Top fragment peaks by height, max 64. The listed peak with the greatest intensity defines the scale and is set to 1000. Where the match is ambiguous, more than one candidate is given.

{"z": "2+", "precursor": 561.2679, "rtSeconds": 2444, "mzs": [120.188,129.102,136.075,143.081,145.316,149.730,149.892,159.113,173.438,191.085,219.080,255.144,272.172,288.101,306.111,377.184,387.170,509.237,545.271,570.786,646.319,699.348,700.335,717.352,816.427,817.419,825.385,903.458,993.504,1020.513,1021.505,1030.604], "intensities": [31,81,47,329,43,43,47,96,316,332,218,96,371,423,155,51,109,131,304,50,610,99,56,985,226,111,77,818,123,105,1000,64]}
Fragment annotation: 717.352 y7, 903.458 y9, 646.319 y6, 288.101 b3-H2O, 272.172 y2, 191.085 a2, 545.271 y5, 816.427 y8, 219.080 b2, 306.111 b3, 509.237 y10-NH3²⁺, 387.170 b4-H2O, 699.348 y7-H2O, 255.144 y2-NH3, 700.335 y7-NH3
Leading candidate: SMSVATGSEPR
Estimated confidence: almost certain
Modifications: none
Mass error: +2.6 ppm
Explained intensity: 65%
Bond coverage: 6 of 10
Protein: Centrosomal protein of 131 kDa (Cep131, Q62036)
Protein positions: 45-55
Neutral mass: 1120.521 Da
Stretches of unproven order: S1-M2, G7-E9, P10-R11

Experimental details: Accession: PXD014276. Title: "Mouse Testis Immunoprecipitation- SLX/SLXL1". Organism(s): Mus musculus. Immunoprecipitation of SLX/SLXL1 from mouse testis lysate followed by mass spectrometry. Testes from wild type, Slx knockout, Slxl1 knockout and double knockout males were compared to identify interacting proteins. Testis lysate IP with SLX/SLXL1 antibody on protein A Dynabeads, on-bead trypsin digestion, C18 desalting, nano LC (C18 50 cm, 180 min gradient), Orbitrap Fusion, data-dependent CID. Sample details: material: testis lysate; treatment: SLX/SLXL1 antibody immunoprecipitation. The enzyme used for digestion was trypsin. The experiment used HCD for fragmentation.